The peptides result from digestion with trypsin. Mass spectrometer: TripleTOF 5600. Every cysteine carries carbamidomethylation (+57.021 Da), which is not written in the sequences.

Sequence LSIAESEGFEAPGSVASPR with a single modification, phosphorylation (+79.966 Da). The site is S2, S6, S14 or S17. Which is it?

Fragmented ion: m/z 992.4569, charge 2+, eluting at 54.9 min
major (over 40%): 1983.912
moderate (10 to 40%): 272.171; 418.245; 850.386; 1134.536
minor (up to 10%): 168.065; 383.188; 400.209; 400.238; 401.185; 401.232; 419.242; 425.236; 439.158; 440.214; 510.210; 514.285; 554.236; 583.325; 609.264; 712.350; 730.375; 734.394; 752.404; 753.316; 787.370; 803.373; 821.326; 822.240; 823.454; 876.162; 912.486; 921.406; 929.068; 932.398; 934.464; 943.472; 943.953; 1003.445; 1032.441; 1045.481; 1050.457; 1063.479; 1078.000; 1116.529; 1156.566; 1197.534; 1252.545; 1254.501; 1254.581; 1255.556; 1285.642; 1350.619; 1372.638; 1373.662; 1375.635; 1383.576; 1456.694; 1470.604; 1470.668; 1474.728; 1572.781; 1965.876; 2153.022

Localization to S17 is in line with y4+ at 510.210, y5+ at 609.264 and b15+ at 1474.728; localization to S14 is not. With the modification on S17 there is a fit to y8+ at 850.386, y9+ at 921.406 and b11+ at 1134.536; with it on S6 there is not. The observation of y8+ at 850.386, y9+ at 921.406 and b11+ at 1134.536 is consistent with S17 and inconsistent with S2. The modification lies on S17, hence LSIAESEGFEAPGSVAS[+79.9663]PR.

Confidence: confident, 98%
Peak labels:
272.17 → y2+
510.21 → y4+
514.29 → b5+
609.26 → y5+
712.35 → b7-H2O+
730.38 → b7+
752.40 → y8-H3PO4+
753.32 → y7+
787.37 → b8+
823.45 → y9-H3PO4+
850.39 → y8+
921.41 → y9+
934.46 → b9+
943.47 → precursor-H3PO4++
1032.44 → y10-H2O+
1045.48 → b10-H2O+
1050.46 → y10+
1063.48 → b10+
1116.53 → b11-H2O+
1134.54 → b11+
1156.57 → y12-H3PO4+
1197.53 → y11+
1285.64 → y13-H3PO4+
1372.64 → y14-H3PO4+
1375.64 → b14+
1383.58 → y13+
1456.69 → b15-H2O+
1470.60 → y14+
1474.73 → b15+